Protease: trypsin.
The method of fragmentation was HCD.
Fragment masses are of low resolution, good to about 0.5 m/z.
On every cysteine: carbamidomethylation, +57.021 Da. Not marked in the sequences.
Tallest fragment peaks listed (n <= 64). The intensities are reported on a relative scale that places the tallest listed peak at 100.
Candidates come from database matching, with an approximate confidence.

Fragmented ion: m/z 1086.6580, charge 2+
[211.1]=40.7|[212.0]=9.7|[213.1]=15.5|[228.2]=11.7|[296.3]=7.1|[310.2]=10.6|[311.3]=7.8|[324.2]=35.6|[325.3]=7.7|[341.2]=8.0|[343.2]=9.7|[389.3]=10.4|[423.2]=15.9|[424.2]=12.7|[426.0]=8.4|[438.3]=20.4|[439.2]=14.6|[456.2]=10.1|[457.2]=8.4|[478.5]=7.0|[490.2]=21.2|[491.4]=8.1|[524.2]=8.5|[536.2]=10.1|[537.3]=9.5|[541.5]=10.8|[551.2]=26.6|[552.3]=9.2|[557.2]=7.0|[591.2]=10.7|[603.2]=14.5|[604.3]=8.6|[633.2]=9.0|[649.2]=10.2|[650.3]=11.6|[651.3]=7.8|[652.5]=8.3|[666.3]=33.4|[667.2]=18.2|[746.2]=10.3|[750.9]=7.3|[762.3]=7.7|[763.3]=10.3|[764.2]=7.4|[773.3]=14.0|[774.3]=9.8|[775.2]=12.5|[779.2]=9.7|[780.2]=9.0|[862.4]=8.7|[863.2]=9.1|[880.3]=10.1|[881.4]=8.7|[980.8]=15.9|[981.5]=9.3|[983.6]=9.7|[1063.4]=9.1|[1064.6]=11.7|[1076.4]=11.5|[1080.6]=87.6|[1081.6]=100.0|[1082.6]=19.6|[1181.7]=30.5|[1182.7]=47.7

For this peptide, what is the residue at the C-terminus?
Lysine, i.e. K.

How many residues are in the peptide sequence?
The peptide has 20 residues.

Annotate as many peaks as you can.
389.3 y3 | 490.2 y4 | 603.2 y5 | 773.3 y7 | 983.6 y9 | 1080.6 y10 | 1181.7 y11 | 762.3 y14++ | 213.1 b2 | 310.2 b3 | 423.2 b4 | 536.2 b5 | 650.3 b6 | 763.3 b7 | 633.2 b6-NH3 | 746.2 b7-NH3 | 491.4 y4 isotope

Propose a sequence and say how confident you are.
1. VIPILNLDITPPIGLLTNQK	99%

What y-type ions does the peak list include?
y3, y4, y5, y7, y9, y10, y11 and y14.

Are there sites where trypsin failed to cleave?
It has none.